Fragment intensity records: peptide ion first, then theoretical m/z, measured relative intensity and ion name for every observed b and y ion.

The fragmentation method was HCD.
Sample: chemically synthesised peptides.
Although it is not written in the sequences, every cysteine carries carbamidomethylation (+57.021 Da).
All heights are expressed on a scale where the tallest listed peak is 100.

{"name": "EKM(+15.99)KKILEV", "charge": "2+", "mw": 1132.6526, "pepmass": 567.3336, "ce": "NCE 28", "mass_to_charge": [118.0863, 247.1288, 258.1448, 360.2129, 405.1802, 438.7648, 444.2728, 502.8123, 508.7941, 601.3920, 729.4869, 774.4542, 876.5223, 887.5383], "intensity": [6, 18, 6, 8, 6, 9, 19, 24, 100, 12, 13, 15, 30, 26], "assignment": ["y1", "y2", "b2", "y3", "b3", "y7^2+", "b7^2+", "y8^2+", "b8^2+", "y5", "y6", "b6", "y7", "b7"]}

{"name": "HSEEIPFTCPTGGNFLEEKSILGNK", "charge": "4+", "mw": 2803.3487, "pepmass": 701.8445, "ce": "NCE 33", "mass_to_charge": [131.0815, 147.1128, 225.0982, 261.1557, 318.1772, 347.1638, 354.1408, 431.2613, 471.2218, 483.1834, 568.6370, 596.2675, 621.9805, 631.3774, 639.3586, 724.8908, 753.4016, 759.4723, 803.9254, 840.3887, 852.4518, 888.5149, 932.4671, 941.4363, 1017.5575, 1130.6416], "intensity": [2, 18, 9, 9, 28, 16, 4, 17, 5, 19, 18, 79, 11, 16, 5, 7, 25, 8, 21, 14, 100, 10, 16, 18, 15, 10], "assignment": ["y2^2+", "y1", "b2", "y2", "y3", "b6^2+", "b3", "y4", "b8^2+", "b4", "y16^3+", "b5", "y17^3+", "y6", "y11^2+", "y13^2+", "y14^2+", "y7", "y15^2+", "b7", "y16^2+", "y8", "y17^2+", "b8", "y9", "y10"]}

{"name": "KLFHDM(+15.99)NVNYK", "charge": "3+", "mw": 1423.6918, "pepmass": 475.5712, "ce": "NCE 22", "mass_to_charge": [147.1128, 242.1863, 263.6605, 310.1761, 321.1739, 389.2547, 392.6866, 394.6916, 424.2191, 450.2000, 451.7131, 501.2473, 518.7295, 523.2875, 526.3137, 558.2687, 592.2637, 637.3304, 639.8004, 648.8057, 784.3658, 899.3928], "intensity": [9, 2, 4, 5, 12, 1, 2, 5, 7, 11, 5, 6, 18, 4, 7, 14, 49, 10, 10, 100, 5, 4], "assignment": ["y1", "b2", "b4^2+", "y2", "b5^2+", "b3", "y6^2+", "b6^2+", "y3", "y7^2+", "b7^2+", "b8^2+", "y8^2+", "y4", "b4", "b9^2+", "y9^2+", "y5", "b10^2+", "y10^2+", "y6", "y7"]}